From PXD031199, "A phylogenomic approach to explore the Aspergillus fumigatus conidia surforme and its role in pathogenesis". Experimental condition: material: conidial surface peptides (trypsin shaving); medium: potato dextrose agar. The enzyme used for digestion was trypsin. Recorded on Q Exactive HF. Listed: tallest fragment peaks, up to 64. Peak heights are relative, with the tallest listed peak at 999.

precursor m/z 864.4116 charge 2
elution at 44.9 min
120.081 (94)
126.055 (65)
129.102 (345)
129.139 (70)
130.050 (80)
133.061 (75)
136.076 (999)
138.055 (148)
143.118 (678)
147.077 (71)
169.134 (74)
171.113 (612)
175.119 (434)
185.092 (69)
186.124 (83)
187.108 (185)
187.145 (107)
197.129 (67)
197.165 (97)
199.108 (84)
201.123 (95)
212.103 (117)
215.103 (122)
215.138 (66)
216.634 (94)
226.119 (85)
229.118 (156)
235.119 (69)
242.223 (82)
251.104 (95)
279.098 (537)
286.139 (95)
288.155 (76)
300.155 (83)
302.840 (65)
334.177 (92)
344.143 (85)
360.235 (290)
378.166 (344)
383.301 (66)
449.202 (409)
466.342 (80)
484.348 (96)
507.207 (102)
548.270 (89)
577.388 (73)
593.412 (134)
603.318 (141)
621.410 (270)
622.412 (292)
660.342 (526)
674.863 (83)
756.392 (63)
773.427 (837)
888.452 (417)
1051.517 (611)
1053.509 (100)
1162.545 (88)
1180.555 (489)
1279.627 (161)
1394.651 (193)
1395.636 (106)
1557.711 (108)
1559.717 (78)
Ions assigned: y1 = 175.119, y3 = 360.235, y6 = 603.318, y7 = 660.342, y8 = 773.427, y9 = 888.452, y10 = 1051.517, y11 = 1180.555, y12 = 1279.627, y13 = 1394.651, y14 = 1557.711, b2 = 171.113, b3 = 334.177, b4 = 449.202, b5 = 548.270, y8-17 = 756.392, y11-18 = 1162.545, a2 = 143.118, internal GK = 186.124, internal DV-28 = 187.108, internal VE-28 = 201.123, internal DV = 215.103, internal VE = 229.118, internal YD-28 = 251.104, internal YD = 279.098, internal DLG = 286.139, internal DVE = 344.143, internal VYD = 378.166, internal YDVE = 507.207, imm Y = 136.076
Sequence: AVYDVEYDLGGGEGKR
Assignment confidence: 0.99
Next best: none close
Modified residues: none
Chemical formula: C75H114N20O27
Explained intensity: 72%
Precursor neutral mass: 1726.809 Da
Residues whose order the peaks leave open: A1-V2, G11-E13, G14-K15